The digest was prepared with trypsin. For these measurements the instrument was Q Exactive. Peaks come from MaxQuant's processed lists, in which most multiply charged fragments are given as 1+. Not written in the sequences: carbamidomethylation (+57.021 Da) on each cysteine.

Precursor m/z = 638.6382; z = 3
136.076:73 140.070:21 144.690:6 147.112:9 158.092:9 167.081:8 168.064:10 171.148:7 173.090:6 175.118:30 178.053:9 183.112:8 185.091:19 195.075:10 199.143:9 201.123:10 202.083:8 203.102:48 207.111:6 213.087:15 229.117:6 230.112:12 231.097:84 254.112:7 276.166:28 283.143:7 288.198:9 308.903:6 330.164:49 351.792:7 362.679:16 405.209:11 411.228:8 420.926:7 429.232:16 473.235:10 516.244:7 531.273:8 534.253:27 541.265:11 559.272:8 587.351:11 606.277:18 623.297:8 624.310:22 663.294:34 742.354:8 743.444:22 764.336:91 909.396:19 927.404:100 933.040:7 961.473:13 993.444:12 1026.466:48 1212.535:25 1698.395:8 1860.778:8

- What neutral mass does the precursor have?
  Applying (m/z − 1.00728) × 3 yields 1912.893 Da.

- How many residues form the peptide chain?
  16 residues long.

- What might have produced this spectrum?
  TEVVETTQVYTEEETR
Assignment confidence: 0.99
Could also be: n/a

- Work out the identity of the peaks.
  immonium Y (136.076), y1-NH3 (158.092), int. VV-CO (171.148), y1 (175.118), int. VV (199.143), int. EV-CO (201.123), a2 (203.102), b2-H2O (213.087), int. EV (229.117), int. TQ (230.112), b2 (231.097), y2 (276.166), b3 (330.164), y3 (405.209), b4-H2O (411.228), b4 (429.232), y4-H2O (516.244), y4 (534.253), y5 (663.294), b7-H2O (742.354), y6 (764.336), y7-H2O (909.396), y7 (927.404), y8 (1026.466)

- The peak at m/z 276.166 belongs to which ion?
  m/z 276.166 corresponds to y2, i.e. the last 2 residues (TR), charge 1+.

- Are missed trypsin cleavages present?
  The peptide contains none.